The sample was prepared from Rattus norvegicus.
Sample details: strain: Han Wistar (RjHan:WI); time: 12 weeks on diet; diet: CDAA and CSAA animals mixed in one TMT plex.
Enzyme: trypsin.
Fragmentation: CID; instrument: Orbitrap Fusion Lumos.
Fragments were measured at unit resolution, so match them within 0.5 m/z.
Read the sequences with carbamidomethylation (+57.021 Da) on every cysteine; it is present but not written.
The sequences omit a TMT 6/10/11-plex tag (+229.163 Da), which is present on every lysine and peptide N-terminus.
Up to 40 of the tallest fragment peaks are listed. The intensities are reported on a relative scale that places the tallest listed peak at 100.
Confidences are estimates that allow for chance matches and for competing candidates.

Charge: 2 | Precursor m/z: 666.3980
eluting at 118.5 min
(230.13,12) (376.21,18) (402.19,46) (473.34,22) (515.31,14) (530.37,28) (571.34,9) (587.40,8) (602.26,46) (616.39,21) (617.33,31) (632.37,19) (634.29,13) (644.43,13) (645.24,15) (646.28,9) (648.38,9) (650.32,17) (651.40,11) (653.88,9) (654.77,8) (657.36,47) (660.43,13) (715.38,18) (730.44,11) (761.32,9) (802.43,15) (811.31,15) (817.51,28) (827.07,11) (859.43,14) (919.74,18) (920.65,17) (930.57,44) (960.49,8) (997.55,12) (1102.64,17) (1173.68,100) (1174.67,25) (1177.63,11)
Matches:
#1 GDISLSGPK (firm)
Mods: only the fixed ones
Calculated monoisotopic mass: 1330.7862 Da
Intensity explained: 47%
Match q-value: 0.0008
Protein match: AHNAK nucleoprotein (Ahnak, A0ABK0LFP9)
Position in protein: 687-695
Measured neutral mass: 1330.781 Da
Peak annotations: 376.21 -> y(1), 402.19 -> b(2), 473.34 -> y(2), 515.31 -> b(3), 530.37 -> y(3), 602.26 -> b(4), 617.33 -> y(4), 657.36 -> precursor-H2O^2, 715.38 -> b(5), 730.44 -> y(5), 802.43 -> b(6), 817.51 -> y(6), 859.43 -> b(7), 930.57 -> y(7)